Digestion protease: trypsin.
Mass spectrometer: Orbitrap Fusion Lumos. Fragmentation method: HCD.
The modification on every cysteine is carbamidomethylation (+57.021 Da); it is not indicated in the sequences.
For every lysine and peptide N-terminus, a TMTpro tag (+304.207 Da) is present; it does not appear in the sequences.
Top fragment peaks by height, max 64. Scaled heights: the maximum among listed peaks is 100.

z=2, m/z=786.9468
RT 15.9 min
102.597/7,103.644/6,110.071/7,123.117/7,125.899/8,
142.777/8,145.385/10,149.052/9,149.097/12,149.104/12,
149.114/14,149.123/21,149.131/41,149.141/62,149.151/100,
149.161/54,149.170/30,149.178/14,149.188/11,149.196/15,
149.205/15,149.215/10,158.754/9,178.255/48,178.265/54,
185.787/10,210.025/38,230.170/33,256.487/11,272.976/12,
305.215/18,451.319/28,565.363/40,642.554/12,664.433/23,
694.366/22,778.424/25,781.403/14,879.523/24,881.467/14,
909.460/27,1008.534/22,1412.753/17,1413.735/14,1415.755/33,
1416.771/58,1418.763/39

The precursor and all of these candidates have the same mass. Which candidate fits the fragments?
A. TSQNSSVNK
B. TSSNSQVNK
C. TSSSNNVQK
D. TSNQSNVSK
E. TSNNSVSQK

Answer: B, TSSNSQVNK.

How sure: very strong
Fragment assignments:
* 305.215 = whole tag
* 451.319 = y1
* 565.363 = y2
* 664.433 = y3
* 694.366 = b4
* 781.403 = b5
* 879.523 = y5
* 881.467 = a6
* 909.460 = b6
* 1008.534 = b7